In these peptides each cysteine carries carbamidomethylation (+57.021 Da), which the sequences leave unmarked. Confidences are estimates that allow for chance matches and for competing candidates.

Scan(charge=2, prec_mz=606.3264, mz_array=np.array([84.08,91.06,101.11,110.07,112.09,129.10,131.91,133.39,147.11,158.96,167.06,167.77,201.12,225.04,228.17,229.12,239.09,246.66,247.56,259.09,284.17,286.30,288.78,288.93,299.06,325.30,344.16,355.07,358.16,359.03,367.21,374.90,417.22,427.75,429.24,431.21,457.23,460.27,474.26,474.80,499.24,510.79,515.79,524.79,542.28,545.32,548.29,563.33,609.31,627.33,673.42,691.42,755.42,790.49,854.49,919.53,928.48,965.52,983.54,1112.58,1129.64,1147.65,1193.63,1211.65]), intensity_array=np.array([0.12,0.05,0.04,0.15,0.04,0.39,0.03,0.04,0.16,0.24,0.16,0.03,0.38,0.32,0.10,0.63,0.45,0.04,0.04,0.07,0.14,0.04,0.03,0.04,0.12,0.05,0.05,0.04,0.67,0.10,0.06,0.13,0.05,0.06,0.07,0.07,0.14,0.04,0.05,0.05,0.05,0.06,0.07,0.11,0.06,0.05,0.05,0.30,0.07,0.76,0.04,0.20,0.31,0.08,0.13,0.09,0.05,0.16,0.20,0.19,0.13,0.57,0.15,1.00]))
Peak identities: p 1211.65, y5 627.33, b3 358.16, b2 229.12, y1-H2O 129.10, a2 201.12, y6 755.42, y5-CH4SO 563.33, y8 983.54, y6-CH4SO 691.42, y9 1112.58, y8-H2O 965.52, y1 147.11, immonium H 110.07, y2 284.17, b4 457.23, y7 854.49, immonium K-NH3 84.08, internal VK 228.17, y8-CH4SO 919.53, y7-CH4SO 790.49, a4 429.24, internal EE 259.09, y3 431.21, y7(2+) 427.75, y3-CH4SO 367.21, internal PVM(+15.99) 344.16, b8 928.48, immonium K 101.11
Peptide matches:
1) VEEVKPVM(+15.99)HK | firm, 99%
Chemical formula: C53H90N14O16S
Theoretical neutral mass: 1210.6380 Da
Intensity explained: 65%
Bonds covered: 8 of 9
Source protein: Hsp20/alpha crystallin family protein (NCAV_1122, A0A2K5ARS2)
Location: 68-77
Neutral mass: 1210.638 Da
Order not shown by the fragments: P6-V7

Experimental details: Sample species: Candidatus Nitrosocaldus cavascurensis. The sample: material: cell membrane fraction; medium: freshwater medium with 1 mM ammonium chloride and 1 mM pyruvate; setting: bioreactor batch culture at 68 °C, pH 7.0; extract: n-dodecyl-beta-D-maltoside solubilized membrane proteins, blue-native PAGE gel bands. The digesting enzyme was trypsin. The experiment used Q Exactive HF as its mass spectrometer. Processing: isotope clusters collapsed and converted to charge 1; other peaks left as measured.